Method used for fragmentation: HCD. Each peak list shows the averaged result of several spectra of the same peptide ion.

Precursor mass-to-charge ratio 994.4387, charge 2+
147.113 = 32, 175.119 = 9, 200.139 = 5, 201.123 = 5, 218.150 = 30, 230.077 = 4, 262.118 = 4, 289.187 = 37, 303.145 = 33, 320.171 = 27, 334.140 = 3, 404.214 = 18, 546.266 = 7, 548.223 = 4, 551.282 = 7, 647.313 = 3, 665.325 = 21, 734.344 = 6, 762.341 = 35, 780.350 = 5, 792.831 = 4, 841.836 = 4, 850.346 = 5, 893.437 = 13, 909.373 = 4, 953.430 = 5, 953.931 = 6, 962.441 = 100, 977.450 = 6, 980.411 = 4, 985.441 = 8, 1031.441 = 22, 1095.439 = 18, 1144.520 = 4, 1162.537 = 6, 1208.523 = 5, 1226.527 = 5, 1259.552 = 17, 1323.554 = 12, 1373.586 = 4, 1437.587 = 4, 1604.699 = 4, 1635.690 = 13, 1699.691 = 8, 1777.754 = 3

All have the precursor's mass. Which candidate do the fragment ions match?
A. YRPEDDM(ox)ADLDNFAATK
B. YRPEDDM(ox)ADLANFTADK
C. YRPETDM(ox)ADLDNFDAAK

(C)

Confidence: firm, 99%
Fragment matches: 147.11 y1+, 218.15 y2+, 289.19 y3+, 404.21 y4+, 551.28 y5+, 665.33 y6+, 780.35 y7+, 893.44 y8+, 1226.53 y11+, 320.17 b2+, 546.27 b4+, 647.31 b5+, 762.34 b6+, 909.37 b7+, 980.41 b8+, 1095.44 b9+, 548.22 b9++, 1208.52 b10+, 1323.55 b11+, 1437.59 b12+, 792.83 b13++, 1699.69 b14+, 850.35 b14++, 200.14 y2-H2O+, 201.12 y2-NH3+, 1162.54 y11-CH4SO+, 1604.70 y15-CH4SO+, 303.15 b2-NH3+, 1031.44 b9-CH4SO+, 1144.52 b10-CH4SO+, 1259.55 b11-CH4SO+, 1373.59 b12-CH4SO+, 1635.69 b14-CH4SO+, 841.84 b14-NH3++, 1777.75 b16-CH4SO+, 734.34 a6+, 962.44 p-CH4SO++, 985.44 p-H2O++, 230.08 DN internal, 262.12 NF internal, 334.14 FDA internal